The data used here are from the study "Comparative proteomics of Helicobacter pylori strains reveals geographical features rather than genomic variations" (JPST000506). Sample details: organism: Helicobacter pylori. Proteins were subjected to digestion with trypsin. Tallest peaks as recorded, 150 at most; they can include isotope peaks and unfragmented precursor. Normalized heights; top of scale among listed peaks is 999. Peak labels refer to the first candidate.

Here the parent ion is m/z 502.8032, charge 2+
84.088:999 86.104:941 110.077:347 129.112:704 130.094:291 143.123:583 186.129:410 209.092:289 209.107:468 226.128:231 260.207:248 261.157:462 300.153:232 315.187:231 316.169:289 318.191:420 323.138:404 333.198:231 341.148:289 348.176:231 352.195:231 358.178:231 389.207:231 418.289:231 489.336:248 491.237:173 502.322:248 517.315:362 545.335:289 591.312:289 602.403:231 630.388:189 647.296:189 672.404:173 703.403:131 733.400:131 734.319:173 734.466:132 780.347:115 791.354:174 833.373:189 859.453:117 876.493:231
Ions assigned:
261.157  y(2) +NK
672.404  y(6)
876.493  y(8) +GF
186.129  b(2) +KG
333.198  b(3) +F
517.315  b(5) +IA
630.388  b(6) +I
358.178  y(3)-NH3
859.453  y(8)-NH3
315.187  b(3)-H2O
316.169  b(3)-NH3
602.403  a(6)
Top candidate: KGFIAINNK
Estimated confidence: very high
Also possible: none found
Mods: none; Elemental formula: C46H77N13O12; Calculated mass: 1003.5815 Da; Precursor error: +10.3 ppm; Matched intensity: 24%; Bond coverage: 6 of 8